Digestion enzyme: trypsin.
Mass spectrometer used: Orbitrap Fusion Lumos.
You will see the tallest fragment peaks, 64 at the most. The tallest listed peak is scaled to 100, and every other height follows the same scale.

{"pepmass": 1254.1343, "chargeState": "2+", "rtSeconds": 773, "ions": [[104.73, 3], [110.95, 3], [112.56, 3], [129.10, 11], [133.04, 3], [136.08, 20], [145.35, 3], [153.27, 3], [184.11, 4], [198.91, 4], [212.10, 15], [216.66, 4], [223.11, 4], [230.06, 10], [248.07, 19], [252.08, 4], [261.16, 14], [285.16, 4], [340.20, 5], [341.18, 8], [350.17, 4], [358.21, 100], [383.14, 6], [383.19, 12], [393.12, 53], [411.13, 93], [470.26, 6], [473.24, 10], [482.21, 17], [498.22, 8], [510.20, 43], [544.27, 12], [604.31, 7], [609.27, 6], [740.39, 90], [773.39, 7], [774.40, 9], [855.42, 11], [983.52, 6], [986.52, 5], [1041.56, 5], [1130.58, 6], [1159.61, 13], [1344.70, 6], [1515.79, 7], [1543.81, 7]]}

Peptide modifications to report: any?
Yes. On the peptide: carbamidomethylation on C1.

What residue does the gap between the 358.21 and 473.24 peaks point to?
With a residue mass of 115.03, aspartate (D) matches the gap of 115.03.

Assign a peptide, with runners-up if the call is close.
1) C(cam)SYVVTNGLGINVFKDPVADPNK [confident, 99%]

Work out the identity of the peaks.
y1-H2O 129.10, a1 133.04, imm(Y) 136.08, int PN-CO 184.11, int PN 212.10, b2-H2O 230.06, b2 248.07, y2 261.16, int NGL 285.16, y3-H2O 340.20, y3-NH3 341.18, int SYV 350.17, y3 358.21, a3 383.14, int DPVA 383.19, b3-H2O 393.12, b3 411.13, y4 473.24, a4 482.21, b4 510.20, y5 544.27, b5 609.27, y7 740.39, y8 855.42, y9 983.52, y10 1130.58

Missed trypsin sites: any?
After K15; 1 in total.

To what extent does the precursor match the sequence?
theoretical_mz=1254.1336; error=+0.6 ppm.

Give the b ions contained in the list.
b2, b3, b4 and b5.

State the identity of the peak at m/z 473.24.
That peak, m/z 473.24, is y4: the last 4 residues (DPNK), charge 1+.